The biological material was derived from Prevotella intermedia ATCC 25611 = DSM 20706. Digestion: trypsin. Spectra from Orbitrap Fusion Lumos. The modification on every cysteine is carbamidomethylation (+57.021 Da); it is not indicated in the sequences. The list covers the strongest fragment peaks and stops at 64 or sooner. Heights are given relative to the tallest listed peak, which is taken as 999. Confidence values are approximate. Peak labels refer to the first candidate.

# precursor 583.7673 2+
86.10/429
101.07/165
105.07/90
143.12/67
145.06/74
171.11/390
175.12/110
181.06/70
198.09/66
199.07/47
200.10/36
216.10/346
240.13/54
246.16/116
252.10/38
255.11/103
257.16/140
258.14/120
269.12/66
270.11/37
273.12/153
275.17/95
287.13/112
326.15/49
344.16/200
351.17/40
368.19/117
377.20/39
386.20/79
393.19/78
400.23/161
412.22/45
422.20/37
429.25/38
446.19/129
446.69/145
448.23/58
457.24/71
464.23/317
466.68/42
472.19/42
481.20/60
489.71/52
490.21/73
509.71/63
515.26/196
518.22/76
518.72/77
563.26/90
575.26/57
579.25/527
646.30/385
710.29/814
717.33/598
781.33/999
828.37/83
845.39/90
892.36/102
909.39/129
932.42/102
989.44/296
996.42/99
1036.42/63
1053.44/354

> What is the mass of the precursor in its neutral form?
1165.520 Da, obtained as 2 × (m/z − 1.00728).

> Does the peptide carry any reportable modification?
Yes. Modification list: oxidation on M9.

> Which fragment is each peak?
mz,ion
175.12,y(1) +R
246.16,y(2) +A
393.19,y(3) +M[+15.9949]
464.23,y(4) +A
579.25,y(5) +D
710.29,y(6) +M
781.33,y(7) +A
909.39,y(8) +Q
996.42,y(9) +S
1053.44,y(10) +G
171.11,b(2) +IG
258.14,b(3) +S
386.20,b(4) +Q
457.24,b(5) +A
400.23,y(4)-CH4SO
515.26,y(5)-CH4SO
646.30,y(6)-CH4SO
717.33,y(7)-CH4SO
845.39,y(8)-CH4SO
892.36,y(8)-NH3
446.19,y(8)-H2O++
932.42,y(9)-CH4SO
489.71,y(9)-H2O++
989.44,y(10)-CH4SO
1036.42,y(10)-NH3
518.22,y(10)-H2O++
240.13,b(3)-H2O
368.19,b(4)-H2O
143.12,a(2)
429.25,a(5)
145.06,int GS
198.09,int SQ-H2O
200.10,int QA
216.10,int SQ
255.11,int GSQ-H2O
269.12,int SQA-H2O
273.12,int GSQ
287.13,int SQA
344.16,int GSQA
86.10,L/I immonium
101.07,Q immonium
446.69,y(8)-H2O++ 13C
518.72,y(10)-H2O++ 13C

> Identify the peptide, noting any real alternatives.
IGSQAMDAM[+15.9949]AR
Posterior probability: 95%

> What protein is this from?
ATP synthase subunit c (atpE, A0A0H5BKT8), residues 34 to 44.

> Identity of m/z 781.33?
m/z 781.33 is due to y(7), that is, the last 7 residues (AMDAMAR), charge 1+.